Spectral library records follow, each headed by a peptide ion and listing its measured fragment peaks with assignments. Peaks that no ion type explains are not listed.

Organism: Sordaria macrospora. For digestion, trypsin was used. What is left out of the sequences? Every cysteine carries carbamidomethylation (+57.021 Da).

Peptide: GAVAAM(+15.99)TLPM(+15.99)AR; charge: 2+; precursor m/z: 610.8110
490.245|1.000 <y4>
228.134|0.596 <b3>
704.380|0.507 <y6>
858.452|0.496 <y8-64>
787.413|0.455 <y7-64>
929.493|0.347 <y9-64>
86.097|0.347 <Imm-L/I>
851.411|0.332 <y7>
426.249|0.328 <y4-64>
603.328|0.298 <y5>
922.454|0.263 <y8>
640.379|0.244 <y6-64>
299.171|0.238 <b4>
175.119|0.225 <y1>
993.490|0.197 <y9>
271.178|0.114 <a4>
342.214|0.109 <a5>
539.333|0.107 <y5-64>
976.458|0.105 <y9-17>
370.211|0.102 <b5>
158.094|0.094 <y1-17>
417.208|0.085 <y7-18^2+>
171.114|0.067 <internal AV>
452.726|0.062 <y8-18^2+>
242.151|0.057 <internal AVA>
473.217|0.057 <y4-17>
129.067|0.052 <b2>
246.157|0.047 <y2>
219.080|0.046 <internal AM(+15.99)>
101.072|0.045 <a2>
686.360|0.045 <y6-18>
600.283|0.044 <b7-18>
488.243|0.043 <y9-18^2+>
453.247|0.039 <b6-64>
Posterior probability: 99%

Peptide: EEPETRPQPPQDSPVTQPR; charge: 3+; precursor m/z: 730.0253
965.494|1.000 <y17^2+>
611.314|0.596 <y11^2+>
949.437|0.585 <b8-18>
697.399|0.556 <y6>
784.430|0.495 <y7>
899.456|0.394 <y8>
709.362|0.364 <internal PETRPQ>
1124.571|0.282 <y10>
231.097|0.271 <a2>
967.446|0.205 <b8>
852.445|0.171 <y15^2+>
241.081|0.137 <b2-18>
438.197|0.135 <internal PPQD>
259.092|0.128 <b2>
1221.625|0.122 <y11>
349.203|0.119 <y6^2+>
501.280|0.108 <y4>
1027.511|0.102 <y9>
916.970|0.101 <y16^2+>
323.170|0.091 <internal PQP>
525.231|0.076 <internal PPQDS>
484.252|0.073 <y4-17>
724.324|0.072 <b6-18>
226.119|0.069 <internal PQ>
272.171|0.068 <y2>
562.786|0.067 <y10^2+>
227.102|0.062 <internal EP>
199.107|0.061 <internal EP-28>
908.449|0.061 <y16-17^2+>
643.995|0.053 <y17^3+>
175.119|0.051 <y1>
1010.484|0.051 <y9-17>
801.917|0.048 <y14^2+>
Posterior probability: 99%

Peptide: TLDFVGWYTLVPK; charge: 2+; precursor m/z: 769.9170
187.144|1.000 <a2>
244.166|0.692 <y2>
330.166|0.582 <b3>
963.529|0.496 <y8>
215.139|0.406 <b2>
1324.692|0.199 <y11>
1062.596|0.189 <y9>
263.102|0.142 <internal DF>
449.239|0.130 <a4>
343.234|0.128 <y3>
235.108|0.128 <internal DF-28>
120.081|0.123 <Imm-F>
226.155|0.112 <y2-18>
477.231|0.107 <b4>
964.454|0.095 <b8-18>
129.102|0.094 <y1-18>
147.113|0.087 <y1>
508.219|0.064 <internal GWYT>
1209.660|0.058 <y10>
159.092|0.057 <Imm-W>
219.149|0.057 <internal FV-28>
201.124|0.055 <internal LD-28>
312.155|0.052 <b3-18>
456.319|0.051 <y4>
362.170|0.051 <internal DFV>
376.188|0.045 <internal LDF>
229.117|0.036 <internal LD>
197.129|0.033 <b2-18>
558.289|0.033 <b5-18>
557.369|0.029 <y5>
244.109|0.029 <internal GW>
615.310|0.028 <b6-18>
459.223|0.027 <b4-18>
247.143|0.027 <internal FV>
136.076|0.026 <Imm-Y>
407.173|0.026 <internal GWY>
Posterior probability: 99%

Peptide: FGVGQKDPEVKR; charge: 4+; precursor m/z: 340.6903
120.081|1.000 <Imm-F>
628.378|0.482 <y5>
402.283|0.188 <y3>
531.324|0.136 <y4>
429.209|0.113 <internal GQKD>
175.119|0.107 <y1>
303.213|0.075 <y2>
205.097|0.073 <b2>
102.054|0.034 <Imm-E>
743.406|0.031 <y6>
177.102|0.013 <a2>
513.317|0.012 <y4-18>
Posterior probability: 99%